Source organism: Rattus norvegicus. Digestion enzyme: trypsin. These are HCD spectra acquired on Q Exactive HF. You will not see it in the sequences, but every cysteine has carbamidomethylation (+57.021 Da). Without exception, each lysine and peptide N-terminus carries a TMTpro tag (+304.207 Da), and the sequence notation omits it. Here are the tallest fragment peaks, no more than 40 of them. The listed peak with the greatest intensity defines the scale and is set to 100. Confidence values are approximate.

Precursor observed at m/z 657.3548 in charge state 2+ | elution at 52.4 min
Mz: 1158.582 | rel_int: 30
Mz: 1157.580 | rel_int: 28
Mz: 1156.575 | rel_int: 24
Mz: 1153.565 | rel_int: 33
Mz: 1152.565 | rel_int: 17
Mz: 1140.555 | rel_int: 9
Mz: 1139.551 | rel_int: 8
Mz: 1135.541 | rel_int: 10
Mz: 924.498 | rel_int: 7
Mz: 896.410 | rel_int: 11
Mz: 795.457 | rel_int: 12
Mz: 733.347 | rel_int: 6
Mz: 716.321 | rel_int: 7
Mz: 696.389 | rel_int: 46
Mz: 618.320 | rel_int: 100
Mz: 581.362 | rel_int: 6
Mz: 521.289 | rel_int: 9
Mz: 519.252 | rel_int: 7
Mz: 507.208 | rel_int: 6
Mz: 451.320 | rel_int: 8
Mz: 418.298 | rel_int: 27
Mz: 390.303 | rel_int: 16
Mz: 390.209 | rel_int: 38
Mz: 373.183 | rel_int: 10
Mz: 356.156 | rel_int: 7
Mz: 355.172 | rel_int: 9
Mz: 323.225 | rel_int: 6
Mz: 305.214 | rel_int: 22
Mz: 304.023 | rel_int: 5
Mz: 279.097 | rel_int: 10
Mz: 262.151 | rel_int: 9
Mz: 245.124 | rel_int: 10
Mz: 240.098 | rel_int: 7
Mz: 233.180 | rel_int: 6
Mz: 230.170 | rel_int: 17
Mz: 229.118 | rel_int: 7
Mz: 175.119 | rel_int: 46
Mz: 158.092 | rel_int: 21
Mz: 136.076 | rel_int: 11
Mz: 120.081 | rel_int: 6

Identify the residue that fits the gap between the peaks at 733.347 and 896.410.
Taking the difference yields 163.063, in agreement with tyrosine (Y), residue mass 163.063.

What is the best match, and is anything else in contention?
IYDVEQSR (firm)

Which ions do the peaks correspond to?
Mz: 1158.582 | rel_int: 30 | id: unknown
Mz: 1157.580 | rel_int: 28 | id: unknown
Mz: 1156.575 | rel_int: 24 | id: unknown
Mz: 1153.565 | rel_int: 33 | id: unknown
Mz: 1152.565 | rel_int: 17 | id: unknown
Mz: 1140.555 | rel_int: 9 | id: unknown
Mz: 1139.551 | rel_int: 8 | id: unknown
Mz: 1135.541 | rel_int: 10 | id: unknown
Mz: 924.498 | rel_int: 7 | id: b5
Mz: 896.410 | rel_int: 11 | id: y7
Mz: 795.457 | rel_int: 12 | id: b4
Mz: 733.347 | rel_int: 6 | id: y6
Mz: 716.321 | rel_int: 7 | id: y6-NH3
Mz: 696.389 | rel_int: 46 | id: b3
Mz: 618.320 | rel_int: 100 | id: y5
Mz: 581.362 | rel_int: 6 | id: b2
Mz: 521.289 | rel_int: 9 | id: unknown
Mz: 519.252 | rel_int: 7 | id: y4
Mz: 507.208 | rel_int: 6 | id: int(YDVE)
Mz: 451.320 | rel_int: 8 | id: unknown
Mz: 418.298 | rel_int: 27 | id: b1
Mz: 390.303 | rel_int: 16 | id: a1
Mz: 390.209 | rel_int: 38 | id: y3
Mz: 373.183 | rel_int: 10 | id: y3-NH3
Mz: 356.156 | rel_int: 7 | id: unknown
Mz: 355.172 | rel_int: 9 | id: unknown
Mz: 323.225 | rel_int: 6 | id: unknown
Mz: 305.214 | rel_int: 22 | id: whole tag
Mz: 304.023 | rel_int: 5 | id: unknown
Mz: 279.097 | rel_int: 10 | id: int(YD)
Mz: 262.151 | rel_int: 9 | id: y2
Mz: 245.124 | rel_int: 10 | id: y2-NH3
Mz: 240.098 | rel_int: 7 | id: unknown
Mz: 233.180 | rel_int: 6 | id: unknown
Mz: 230.170 | rel_int: 17 | id: unknown
Mz: 229.118 | rel_int: 7 | id: int(VE)
Mz: 175.119 | rel_int: 46 | id: y1
Mz: 158.092 | rel_int: 21 | id: y1-NH3
Mz: 136.076 | rel_int: 11 | id: immonium Y
Mz: 120.081 | rel_int: 6 | id: unknown

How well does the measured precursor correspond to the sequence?
The m/z calculates to 657.3547, so the error is +0.2 ppm.